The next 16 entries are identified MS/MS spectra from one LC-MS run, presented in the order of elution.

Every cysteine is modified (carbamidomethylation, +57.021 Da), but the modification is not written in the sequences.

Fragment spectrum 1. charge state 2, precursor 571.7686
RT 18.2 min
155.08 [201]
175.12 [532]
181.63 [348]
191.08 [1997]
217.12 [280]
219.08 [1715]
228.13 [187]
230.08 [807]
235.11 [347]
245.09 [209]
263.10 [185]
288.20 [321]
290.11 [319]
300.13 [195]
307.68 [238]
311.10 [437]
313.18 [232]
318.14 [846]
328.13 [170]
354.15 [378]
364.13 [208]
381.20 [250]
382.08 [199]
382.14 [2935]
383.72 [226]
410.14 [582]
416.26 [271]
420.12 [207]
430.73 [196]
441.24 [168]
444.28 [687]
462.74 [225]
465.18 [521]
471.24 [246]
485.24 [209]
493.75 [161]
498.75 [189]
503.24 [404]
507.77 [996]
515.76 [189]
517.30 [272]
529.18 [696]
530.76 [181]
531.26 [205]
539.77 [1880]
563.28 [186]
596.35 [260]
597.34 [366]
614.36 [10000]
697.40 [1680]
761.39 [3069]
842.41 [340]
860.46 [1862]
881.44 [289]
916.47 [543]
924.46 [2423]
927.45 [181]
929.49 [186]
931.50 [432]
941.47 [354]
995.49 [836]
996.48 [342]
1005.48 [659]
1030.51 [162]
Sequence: M[Oxidation]AYM[Oxidation]PTQLR [almost certain]
Marked peaks:
- 175.12: y1
- 288.20: y2
- 416.26: y3
- 517.30: y4
- 614.36: y5
- 307.68: y5^2+
- 761.39: y6
- 381.20: y6^2+
- 924.46: y7
- 462.74: y7^2+
- 995.49: y8
- 219.08: b2
- 382.14: b3
- 529.18: b4
- 596.35: y5-18
- 597.34: y5-17
- 697.40: y6-64
- 860.46: y7-64
- 430.73: y7-64^2+
- 931.50: y8-64
- 155.08: b2-64
- 318.14: b3-64
- 364.13: b3-18
- 465.18: b4-64
- 191.08: a2
- 354.15: a3
- 539.77: p-64^2+
- 235.11: int(AY)
- 311.10: int(YM[Oxidation])

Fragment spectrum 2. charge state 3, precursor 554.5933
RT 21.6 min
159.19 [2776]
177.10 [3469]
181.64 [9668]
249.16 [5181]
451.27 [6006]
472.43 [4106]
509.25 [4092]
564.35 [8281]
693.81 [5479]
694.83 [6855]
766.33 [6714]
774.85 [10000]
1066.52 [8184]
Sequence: LCNAHSDNGELYLR [highly likely]
Marked peaks:
- 451.27: y3
- 564.35: y4
- 1066.52: y9
- 694.83: y12^2+
- 774.85: y13^2+
- 766.33: y13-17^2+

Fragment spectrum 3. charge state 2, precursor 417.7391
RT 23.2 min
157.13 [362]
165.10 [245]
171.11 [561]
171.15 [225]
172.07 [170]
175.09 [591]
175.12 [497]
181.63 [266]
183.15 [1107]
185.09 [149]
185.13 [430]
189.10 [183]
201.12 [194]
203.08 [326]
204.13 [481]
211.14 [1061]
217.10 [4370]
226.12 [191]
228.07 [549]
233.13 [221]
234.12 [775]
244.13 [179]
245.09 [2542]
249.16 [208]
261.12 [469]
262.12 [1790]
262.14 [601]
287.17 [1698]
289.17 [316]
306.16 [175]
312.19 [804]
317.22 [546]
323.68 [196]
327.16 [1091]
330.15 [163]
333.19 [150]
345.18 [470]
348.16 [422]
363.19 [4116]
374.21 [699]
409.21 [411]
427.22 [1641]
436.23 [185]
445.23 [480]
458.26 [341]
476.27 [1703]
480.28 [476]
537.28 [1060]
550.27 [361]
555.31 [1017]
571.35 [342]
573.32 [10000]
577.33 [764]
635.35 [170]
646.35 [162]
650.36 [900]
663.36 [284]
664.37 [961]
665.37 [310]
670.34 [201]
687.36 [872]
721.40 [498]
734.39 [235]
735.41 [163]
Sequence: GLSPYIGK [highly likely]
Marked peaks:
- 204.13: y2
- 317.22: y3
- 480.28: y4
- 577.33: y5
- 289.17: y5^2+
- 171.11: b2
- 646.35: y6-18
- 323.68: y6-18^2+
Probably co-isolated: FNPLTDK (2+, m/z 417.72): b2 262.12, y2 262.14, y3 363.19, y4 476.27, y5 573.32, y6 687.36

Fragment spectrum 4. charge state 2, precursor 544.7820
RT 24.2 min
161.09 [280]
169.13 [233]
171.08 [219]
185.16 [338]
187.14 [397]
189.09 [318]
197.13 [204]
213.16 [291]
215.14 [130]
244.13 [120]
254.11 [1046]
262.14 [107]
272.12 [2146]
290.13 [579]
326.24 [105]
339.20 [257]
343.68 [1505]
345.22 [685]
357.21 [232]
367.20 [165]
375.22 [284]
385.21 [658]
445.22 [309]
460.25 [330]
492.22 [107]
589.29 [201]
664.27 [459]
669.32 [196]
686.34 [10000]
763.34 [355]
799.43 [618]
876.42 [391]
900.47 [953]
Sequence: TSTIPEDLGR [almost certain]
Marked peaks:
- 345.22: y3
- 460.25: y4
- 589.29: y5
- 686.34: y6
- 343.68: y6^2+
- 799.43: y7
- 900.47: y8
- 189.09: b2
- 290.13: b3
- 669.32: y6-17
- 171.08: b2-18
- 272.12: b3-18
- 385.21: b4-18
- 161.09: a2
- 262.14: a3
- 187.14: int(TI-28)
- 197.13: int(TI-18)
- 215.14: int(TI)

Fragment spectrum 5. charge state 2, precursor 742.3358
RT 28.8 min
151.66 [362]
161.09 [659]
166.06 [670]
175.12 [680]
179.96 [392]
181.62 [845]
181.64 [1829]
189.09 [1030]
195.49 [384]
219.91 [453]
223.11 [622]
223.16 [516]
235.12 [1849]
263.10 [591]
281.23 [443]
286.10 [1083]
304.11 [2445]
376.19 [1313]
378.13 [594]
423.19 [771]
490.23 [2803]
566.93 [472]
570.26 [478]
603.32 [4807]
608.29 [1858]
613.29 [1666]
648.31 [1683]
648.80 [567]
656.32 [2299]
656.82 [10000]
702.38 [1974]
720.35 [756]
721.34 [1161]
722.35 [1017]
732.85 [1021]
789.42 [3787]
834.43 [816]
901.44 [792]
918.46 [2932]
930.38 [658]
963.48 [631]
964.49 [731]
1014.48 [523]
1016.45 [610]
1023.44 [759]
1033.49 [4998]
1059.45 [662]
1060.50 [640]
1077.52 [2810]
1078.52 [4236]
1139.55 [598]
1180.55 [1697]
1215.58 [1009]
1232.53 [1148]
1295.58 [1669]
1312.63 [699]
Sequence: TSDFDESVINSNR [almost certain]
Marked peaks:
- 175.12: y1
- 376.19: y3
- 490.23: y4
- 603.32: y5
- 702.38: y6
- 789.42: y7
- 918.46: y8
- 1033.49: y9
- 1180.55: y10
- 1295.58: y11
- 189.09: b2
- 304.11: b3
- 901.44: y8-17
- 1016.45: y9-17
- 286.10: b3-18
- 161.09: a2
- 263.10: int(DF)
- 378.13: int(DFD)

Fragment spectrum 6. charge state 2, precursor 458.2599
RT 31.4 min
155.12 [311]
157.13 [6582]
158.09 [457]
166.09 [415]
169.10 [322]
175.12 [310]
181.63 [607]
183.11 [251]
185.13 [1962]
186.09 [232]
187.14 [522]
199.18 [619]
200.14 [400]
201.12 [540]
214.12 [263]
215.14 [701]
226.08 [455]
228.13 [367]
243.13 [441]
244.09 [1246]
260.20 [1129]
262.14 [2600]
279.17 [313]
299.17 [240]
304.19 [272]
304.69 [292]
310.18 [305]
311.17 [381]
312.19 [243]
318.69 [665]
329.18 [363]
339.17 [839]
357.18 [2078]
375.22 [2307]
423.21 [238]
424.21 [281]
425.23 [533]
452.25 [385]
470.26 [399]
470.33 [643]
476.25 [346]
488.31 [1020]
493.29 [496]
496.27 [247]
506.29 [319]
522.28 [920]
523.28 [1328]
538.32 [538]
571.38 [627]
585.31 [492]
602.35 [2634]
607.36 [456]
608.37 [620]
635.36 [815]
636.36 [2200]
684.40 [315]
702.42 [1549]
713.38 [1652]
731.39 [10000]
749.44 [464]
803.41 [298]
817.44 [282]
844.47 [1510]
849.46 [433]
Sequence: ALENLLDK [almost certain]
Marked peaks:
- 262.14: y2
- 375.22: y3
- 488.31: y4
- 602.35: y5
- 731.39: y6
- 844.47: y7
- 185.13: b2
- 713.38: y6-18
- 157.13: a2
- 200.14: int(NL-28)
- 215.14: int(LE-28)
- 226.08: int(EN-18)
- 228.13: int(NL)
- 243.13: int(LE)
- 244.09: int(EN)
- 339.17: int(LEN-18)
- 357.18: int(LEN)
- 470.26: int(LENL)

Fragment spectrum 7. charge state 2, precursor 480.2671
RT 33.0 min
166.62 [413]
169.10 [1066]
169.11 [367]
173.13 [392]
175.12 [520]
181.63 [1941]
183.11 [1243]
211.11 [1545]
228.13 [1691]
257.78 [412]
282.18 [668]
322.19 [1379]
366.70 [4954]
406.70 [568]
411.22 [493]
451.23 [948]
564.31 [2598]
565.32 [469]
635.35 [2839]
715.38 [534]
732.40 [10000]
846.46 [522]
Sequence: LNPALEFR [almost certain]
Marked peaks:
- 175.12: y1
- 322.19: y2
- 451.23: y3
- 564.31: y4
- 635.35: y5
- 732.40: y6
- 366.70: y6^2+
- 228.13: b2
- 211.11: b2-17
- 169.10: int(PA)
- 282.18: int(PAL)
- 411.22: int(PALE)

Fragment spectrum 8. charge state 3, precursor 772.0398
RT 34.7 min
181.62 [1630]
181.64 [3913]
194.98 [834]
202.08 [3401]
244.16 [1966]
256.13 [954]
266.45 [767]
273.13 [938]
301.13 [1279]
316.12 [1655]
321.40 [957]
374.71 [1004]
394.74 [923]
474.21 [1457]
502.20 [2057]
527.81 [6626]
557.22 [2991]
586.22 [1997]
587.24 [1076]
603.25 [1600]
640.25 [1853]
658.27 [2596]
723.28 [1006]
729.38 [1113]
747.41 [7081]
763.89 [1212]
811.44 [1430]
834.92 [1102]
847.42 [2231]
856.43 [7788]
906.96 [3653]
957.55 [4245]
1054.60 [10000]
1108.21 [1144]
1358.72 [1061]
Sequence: SNNWTPGEASDTPPLPPHATPK [highly likely]
Marked peaks:
- 244.16: y2
- 747.41: y7
- 957.55: y9
- 1054.60: y10
- 527.81: y10^2+
- 856.43: y17^2+
- 906.96: y18^2+
- 202.08: b2
- 316.12: b3
- 502.20: b4
- 603.25: b5
- 847.42: y17-18^2+
- 586.22: b5-17
- 474.21: a4
- 256.13: int(TPG)
- 273.13: int(NW-28)
- 301.13: int(NW)
- 557.22: int(PGEASD)

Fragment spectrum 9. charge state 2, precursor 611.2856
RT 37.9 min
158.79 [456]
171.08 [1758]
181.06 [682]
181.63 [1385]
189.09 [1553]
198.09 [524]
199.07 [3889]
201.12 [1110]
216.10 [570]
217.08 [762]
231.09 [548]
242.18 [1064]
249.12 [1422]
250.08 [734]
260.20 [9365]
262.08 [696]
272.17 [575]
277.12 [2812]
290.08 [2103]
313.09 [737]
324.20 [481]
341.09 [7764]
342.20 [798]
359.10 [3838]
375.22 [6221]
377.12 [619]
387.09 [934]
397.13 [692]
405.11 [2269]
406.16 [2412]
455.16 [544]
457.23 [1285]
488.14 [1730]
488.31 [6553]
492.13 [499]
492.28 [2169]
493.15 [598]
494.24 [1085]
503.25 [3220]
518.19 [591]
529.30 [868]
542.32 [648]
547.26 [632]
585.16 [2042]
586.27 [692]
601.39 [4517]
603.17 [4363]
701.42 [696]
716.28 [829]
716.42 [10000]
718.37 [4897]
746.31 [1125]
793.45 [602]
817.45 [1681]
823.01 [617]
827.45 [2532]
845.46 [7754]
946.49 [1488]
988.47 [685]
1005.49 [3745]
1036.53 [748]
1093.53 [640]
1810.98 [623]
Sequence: ESCEDILDLK [almost certain]
Marked peaks:
- 260.20: y2
- 375.22: y3
- 488.31: y4
- 601.39: y5
- 716.42: y6
- 845.46: y7
- 1005.49: y8
- 503.25: y8^2+
- 217.08: b2
- 242.18: y2-18
- 827.45: y7-18
- 988.47: y8-17
- 494.24: y8-18^2+
- 199.07: b2-18
- 359.10: b3-18
- 488.14: b4-18
- 603.17: b5-18
- 189.09: a2
- 262.08: int(CE-28)
- 290.08: int(CE)
- 342.20: int(DIL)
- 387.09: int(CED-18)
- 405.11: int(CED)
- 457.23: int(DILD)
- 518.19: int(CEDI)
Probably co-isolated: FEEVPEPFTK (2+, m/z 611.80): b2 277.12, b3 406.16, y4 492.28, y6 718.37, y7 817.45, y8 946.49

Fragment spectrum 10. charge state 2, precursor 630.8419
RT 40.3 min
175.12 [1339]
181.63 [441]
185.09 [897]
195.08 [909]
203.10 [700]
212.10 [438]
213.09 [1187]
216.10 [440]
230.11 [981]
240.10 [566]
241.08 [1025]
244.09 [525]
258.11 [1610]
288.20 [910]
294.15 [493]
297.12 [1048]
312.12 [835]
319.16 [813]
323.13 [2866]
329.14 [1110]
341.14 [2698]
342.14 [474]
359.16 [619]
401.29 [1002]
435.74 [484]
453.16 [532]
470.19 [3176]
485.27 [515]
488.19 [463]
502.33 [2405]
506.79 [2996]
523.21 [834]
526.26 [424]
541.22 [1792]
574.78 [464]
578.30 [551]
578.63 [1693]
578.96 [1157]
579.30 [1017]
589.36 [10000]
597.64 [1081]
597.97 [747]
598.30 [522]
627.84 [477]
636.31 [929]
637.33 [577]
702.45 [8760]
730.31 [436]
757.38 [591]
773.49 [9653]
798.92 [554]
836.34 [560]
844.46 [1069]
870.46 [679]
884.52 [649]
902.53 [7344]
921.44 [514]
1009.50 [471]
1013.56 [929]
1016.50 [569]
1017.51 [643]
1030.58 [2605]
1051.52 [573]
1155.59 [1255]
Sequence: ETQEALSTLLR [almost certain]
Marked peaks:
- 175.12: y1
- 288.20: y2
- 401.29: y3
- 502.33: y4
- 589.36: y5
- 702.45: y6
- 773.49: y7
- 902.53: y8
- 1030.58: y9
- 359.16: b3
- 884.52: y8-18
- 1013.56: y9-17
- 506.79: y9-18^2+
- 213.09: b2-18
- 341.14: b3-18
- 470.19: b4-18
- 541.22: b5-18
- 203.10: a2
- 212.10: int(TQ-18)
- 230.11: int(TQ)
- 240.10: int(QE-18)
- 258.11: int(QE)
- 329.14: int(QEA)

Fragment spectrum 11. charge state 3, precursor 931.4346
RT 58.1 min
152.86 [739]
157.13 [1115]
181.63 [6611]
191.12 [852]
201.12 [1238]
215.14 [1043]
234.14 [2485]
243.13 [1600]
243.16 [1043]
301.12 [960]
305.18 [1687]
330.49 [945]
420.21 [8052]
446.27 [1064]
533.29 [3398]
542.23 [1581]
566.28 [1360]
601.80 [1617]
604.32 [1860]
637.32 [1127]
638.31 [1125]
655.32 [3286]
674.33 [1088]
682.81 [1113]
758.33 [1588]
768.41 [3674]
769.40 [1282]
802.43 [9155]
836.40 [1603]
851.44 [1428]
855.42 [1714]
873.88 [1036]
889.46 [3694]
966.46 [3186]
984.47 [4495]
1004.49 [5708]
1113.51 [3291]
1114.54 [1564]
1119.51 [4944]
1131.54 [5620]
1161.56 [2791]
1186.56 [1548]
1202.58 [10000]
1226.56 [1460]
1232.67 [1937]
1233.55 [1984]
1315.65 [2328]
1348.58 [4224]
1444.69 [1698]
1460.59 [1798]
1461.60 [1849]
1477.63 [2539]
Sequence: EQFHILSEFALEDNDDSPTAIDASK [almost certain]
Marked peaks:
- 234.14: y2
- 305.18: y3
- 420.21: y4
- 533.29: y5
- 604.32: y6
- 802.43: y8
- 889.46: y9
- 1004.49: y10
- 1119.51: y11
- 1233.55: y12
- 1348.58: y13
- 1477.63: y14
- 542.23: b4
- 655.32: b5
- 768.41: b6
- 855.42: b7
- 984.47: b8
- 1131.54: b9
- 566.28: b9^2+
- 1202.58: b10
- 601.80: b10^2+
- 1315.65: b11
- 1444.69: b12
- 1460.59: y14-17
- 966.46: b8-18
- 201.12: int(LS)
- 215.14: int(LE-28)
- 243.13: int(LE)
- 1461.60: y14-17 13C

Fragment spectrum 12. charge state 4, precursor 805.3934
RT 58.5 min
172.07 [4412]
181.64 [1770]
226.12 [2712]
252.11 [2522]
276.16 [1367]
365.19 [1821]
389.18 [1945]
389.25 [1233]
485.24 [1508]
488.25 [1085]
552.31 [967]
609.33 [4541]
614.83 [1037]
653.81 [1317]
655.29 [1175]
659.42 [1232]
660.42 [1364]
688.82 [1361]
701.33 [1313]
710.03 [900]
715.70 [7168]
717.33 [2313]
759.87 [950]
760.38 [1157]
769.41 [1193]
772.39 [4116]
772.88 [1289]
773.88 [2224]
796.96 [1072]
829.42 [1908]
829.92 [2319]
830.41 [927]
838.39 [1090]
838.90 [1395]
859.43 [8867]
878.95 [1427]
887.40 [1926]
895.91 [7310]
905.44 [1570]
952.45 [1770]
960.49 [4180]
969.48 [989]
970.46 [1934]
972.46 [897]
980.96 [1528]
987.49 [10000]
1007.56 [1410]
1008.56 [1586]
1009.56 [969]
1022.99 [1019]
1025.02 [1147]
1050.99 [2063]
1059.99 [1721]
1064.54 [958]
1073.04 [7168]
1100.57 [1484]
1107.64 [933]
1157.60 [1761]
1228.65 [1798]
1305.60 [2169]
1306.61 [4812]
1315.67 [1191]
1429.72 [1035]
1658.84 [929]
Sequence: NHLYSTFHTFQGIEDLGTGIQSYGYITR [almost certain]
Marked peaks:
- 276.16: y2
- 389.25: y3
- 552.31: y4
- 609.33: y5
- 772.39: y6
- 859.43: y7
- 987.49: y8
- 1100.57: y9
- 1157.60: y10
- 1315.67: y12
- 252.11: b2
- 365.19: b3
- 688.82: b11^2+
- 717.33: b12^2+
- 773.88: b13^2+
- 838.39: b14^2+
- 895.91: b15^2+
- 952.45: b16^2+
- 980.96: b17^2+
- 1059.99: b19^2+
- 1305.60: b23^2+
- 969.48: y8-18
- 970.46: y8-17
- 485.24: y8-18^2+
- 887.40: b15-17^2+
- 972.46: b17-17^2+
- 1050.99: b19-18^2+
- 838.90: b14^2+ 13C

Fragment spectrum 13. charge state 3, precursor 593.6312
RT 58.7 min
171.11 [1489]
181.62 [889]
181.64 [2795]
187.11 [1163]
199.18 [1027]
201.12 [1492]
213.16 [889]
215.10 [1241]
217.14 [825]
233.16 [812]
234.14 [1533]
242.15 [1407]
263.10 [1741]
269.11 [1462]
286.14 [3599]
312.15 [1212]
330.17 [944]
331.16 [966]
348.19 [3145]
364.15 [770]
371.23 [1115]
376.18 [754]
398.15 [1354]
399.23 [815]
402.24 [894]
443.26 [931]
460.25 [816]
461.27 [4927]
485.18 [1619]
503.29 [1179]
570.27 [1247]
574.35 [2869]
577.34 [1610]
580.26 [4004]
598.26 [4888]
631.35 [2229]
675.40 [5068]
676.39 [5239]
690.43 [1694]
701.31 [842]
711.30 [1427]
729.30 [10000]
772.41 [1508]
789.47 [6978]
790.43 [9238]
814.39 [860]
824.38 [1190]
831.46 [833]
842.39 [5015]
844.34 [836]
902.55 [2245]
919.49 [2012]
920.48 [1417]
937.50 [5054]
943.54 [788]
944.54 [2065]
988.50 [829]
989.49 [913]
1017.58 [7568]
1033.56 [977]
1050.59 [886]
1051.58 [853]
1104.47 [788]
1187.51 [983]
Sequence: MHESIMLFDTLLNSK [almost certain]
Marked peaks:
- 234.14: y2
- 348.19: y3
- 461.27: y4
- 574.35: y5
- 675.40: y6
- 790.43: y7
- 937.50: y8
- 269.11: b2
- 398.15: b3
- 485.18: b4
- 598.26: b5
- 729.30: b6
- 842.39: b7
- 331.16: y3-17
- 443.26: y4-18
- 772.41: y7-18
- 919.49: y8-18
- 920.48: y8-17
- 460.25: y8-18^2+
- 1033.56: y9-17
- 580.26: b5-18
- 824.38: b7-18
- 1187.51: b10-18
- 570.27: a5
- 701.31: a6
- 814.39: a7
- 201.12: int(SI)
- 263.10: int(FD)
- 312.15: int(ESI-18)
- 330.17: int(ESI)
- 364.15: int(FDT)
- 376.18: int(LFD)

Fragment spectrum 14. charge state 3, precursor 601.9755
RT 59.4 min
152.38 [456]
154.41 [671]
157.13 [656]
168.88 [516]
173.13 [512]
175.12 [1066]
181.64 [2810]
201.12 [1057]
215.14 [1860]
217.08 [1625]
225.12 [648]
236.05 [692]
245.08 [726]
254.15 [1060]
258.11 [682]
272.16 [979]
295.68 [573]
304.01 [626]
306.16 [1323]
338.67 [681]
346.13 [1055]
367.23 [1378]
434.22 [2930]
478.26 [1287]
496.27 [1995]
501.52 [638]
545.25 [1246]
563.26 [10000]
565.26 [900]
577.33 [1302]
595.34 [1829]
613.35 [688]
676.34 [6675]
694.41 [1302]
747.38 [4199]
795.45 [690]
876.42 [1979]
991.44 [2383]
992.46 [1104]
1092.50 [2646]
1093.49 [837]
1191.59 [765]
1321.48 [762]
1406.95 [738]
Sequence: ELGLTVVTDEAIEQMR [almost certain]
Marked peaks:
- 175.12: y1
- 306.16: y2
- 434.22: y3
- 563.26: y4
- 676.34: y5
- 338.67: y5^2+
- 747.38: y6
- 876.42: y7
- 991.44: y8
- 1092.50: y9
- 613.35: b6
- 545.25: y4-18
- 225.12: b2-18
- 496.27: b5-18
- 595.34: b6-18
- 694.41: b7-18
- 795.45: b8-18
- 215.14: a2
- 272.16: a3
- 173.13: int(TV-28)
- 201.12: int(TV)
- 217.08: int(TD)
- 245.08: int(DE)
- 258.11: int(EQ)
- 346.13: int(TDE)

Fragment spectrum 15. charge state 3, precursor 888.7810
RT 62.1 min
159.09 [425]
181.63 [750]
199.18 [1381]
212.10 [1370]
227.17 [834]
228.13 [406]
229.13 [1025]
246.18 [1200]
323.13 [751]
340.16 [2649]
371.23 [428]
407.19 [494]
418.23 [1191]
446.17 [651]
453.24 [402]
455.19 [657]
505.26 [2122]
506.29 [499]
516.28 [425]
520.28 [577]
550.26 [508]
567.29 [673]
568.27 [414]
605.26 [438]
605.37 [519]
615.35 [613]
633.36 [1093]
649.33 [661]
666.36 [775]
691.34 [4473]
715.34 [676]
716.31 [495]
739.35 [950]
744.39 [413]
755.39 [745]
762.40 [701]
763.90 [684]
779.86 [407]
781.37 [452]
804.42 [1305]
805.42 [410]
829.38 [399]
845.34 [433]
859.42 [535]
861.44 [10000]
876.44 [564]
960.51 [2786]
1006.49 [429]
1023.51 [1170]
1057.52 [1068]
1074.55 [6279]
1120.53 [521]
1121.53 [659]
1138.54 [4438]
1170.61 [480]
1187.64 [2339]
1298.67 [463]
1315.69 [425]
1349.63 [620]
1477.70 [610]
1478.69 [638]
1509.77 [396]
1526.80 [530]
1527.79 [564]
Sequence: LLGSYVENFDPNQLNVGIWSGDVK [almost certain]
Marked peaks:
- 246.18: y2
- 418.23: y4
- 505.26: y5
- 691.34: y6
- 804.42: y7
- 861.44: y8
- 960.51: y9
- 1074.55: y10
- 1187.64: y11
- 1315.69: y12
- 1526.80: y14
- 763.90: y14^2+
- 227.17: b2
- 371.23: b4
- 633.36: b6
- 762.40: b7
- 876.44: b8
- 1023.51: b9
- 1138.54: b10
- 1349.63: b12
- 1477.70: b13
- 1057.52: y10-17
- 1170.61: y11-17
- 1298.67: y12-17
- 1509.77: y14-17
- 755.39: y14-17^2+
- 516.28: b5-18
- 615.35: b6-18
- 744.39: b7-18
- 859.42: b8-17
- 1006.49: b9-17
- 1120.53: b10-18
- 199.18: a2
- 605.37: a6
- 212.10: int(PN)
- 228.13: int(LN)
- 340.16: int(PNQ)
- 407.19: int(GSYV)
- 446.17: int(WSGD)
- 453.24: int(PNQL)
- 455.19: int(DPNQ)
- 567.29: int(PNQLN)
- 666.36: int(PNQLNV)
- 159.09: W immonium
- 1121.53: b10-18 13C
- 1478.69: b13 13C

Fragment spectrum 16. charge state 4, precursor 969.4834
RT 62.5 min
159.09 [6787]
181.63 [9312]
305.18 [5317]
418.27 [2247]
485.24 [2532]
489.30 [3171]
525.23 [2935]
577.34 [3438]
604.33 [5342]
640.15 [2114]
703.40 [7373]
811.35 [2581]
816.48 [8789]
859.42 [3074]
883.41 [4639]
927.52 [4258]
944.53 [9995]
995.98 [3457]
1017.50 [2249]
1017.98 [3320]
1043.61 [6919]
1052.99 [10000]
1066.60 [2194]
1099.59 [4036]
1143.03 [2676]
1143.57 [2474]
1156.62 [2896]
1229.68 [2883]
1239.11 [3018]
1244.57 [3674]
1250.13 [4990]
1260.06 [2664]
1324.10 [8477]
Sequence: APEGSIFVLHSCAHNPTGLDPTSEQWVQIVDAIASK [highly likely]
Marked peaks:
- 305.18: y3
- 418.27: y4
- 489.30: y5
- 604.33: y6
- 703.40: y7
- 816.48: y8
- 944.53: y9
- 1043.61: y10
- 1229.68: y11
- 859.42: b16^2+
- 927.52: y9-17
- 1143.03: b22-17^2+
- 159.09: W immonium

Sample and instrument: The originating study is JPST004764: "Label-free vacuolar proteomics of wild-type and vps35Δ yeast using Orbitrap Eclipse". The sample was obtained from Saccharomyces cerevisiae. The study asks which proteins, especially retromer cargoes, accumulate in the vacuole when the retromer subunit Vps35 is missing. Vacuoles were isolated from wild-type and vps35 deletion budding yeast grown to stationary phase and compared by label-free proteomics. Sample conditions: strain: BY4741; material: isolated vacuoles; genotype: vps35 deletion; time: stationary phase. The protease here was trypsin. The fragmentation method was HCD, and the measurements were made on Orbitrap Eclipse.